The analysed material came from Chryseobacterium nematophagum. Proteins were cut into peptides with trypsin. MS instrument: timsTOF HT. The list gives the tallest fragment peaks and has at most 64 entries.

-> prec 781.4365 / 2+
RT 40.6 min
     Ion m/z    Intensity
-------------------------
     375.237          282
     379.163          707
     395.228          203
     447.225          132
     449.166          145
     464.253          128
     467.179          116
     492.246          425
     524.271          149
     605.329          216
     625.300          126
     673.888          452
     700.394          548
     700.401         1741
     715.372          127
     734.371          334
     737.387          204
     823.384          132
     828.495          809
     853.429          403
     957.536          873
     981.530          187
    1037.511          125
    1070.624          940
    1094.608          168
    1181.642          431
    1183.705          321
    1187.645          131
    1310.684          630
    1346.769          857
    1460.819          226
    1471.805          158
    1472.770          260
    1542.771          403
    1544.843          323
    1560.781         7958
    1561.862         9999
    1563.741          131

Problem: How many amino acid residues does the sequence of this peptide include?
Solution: It contains 13 residues.

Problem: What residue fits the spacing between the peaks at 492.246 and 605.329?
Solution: The gap equals 113.083 and corresponds to leucine or isoleucine (L/I), which has a residue mass of 113.084.

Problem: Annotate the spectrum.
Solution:
375.237 → y3 +LSR
700.401 → y6 +PLD
828.495 → y7 +K
957.536 → y8 +Q(deam)
1070.624 → y9 +L
1183.705 → y10 +I
1346.769 → y11 +Y
673.888 → y11 2+
1460.819 → y12 +N
379.163 → b3 +TNY
492.246 → b4 +I
605.329 → b5 +L
734.371 → b6 +Q(deam)
1187.645 → b10
464.253 → a4
1561.862 → prec

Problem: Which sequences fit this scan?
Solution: TNYILQ(deam)KPLDLSR, very strong

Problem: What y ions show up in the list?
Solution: y3, y6, y7, y8, y9, y10, y11 and y12.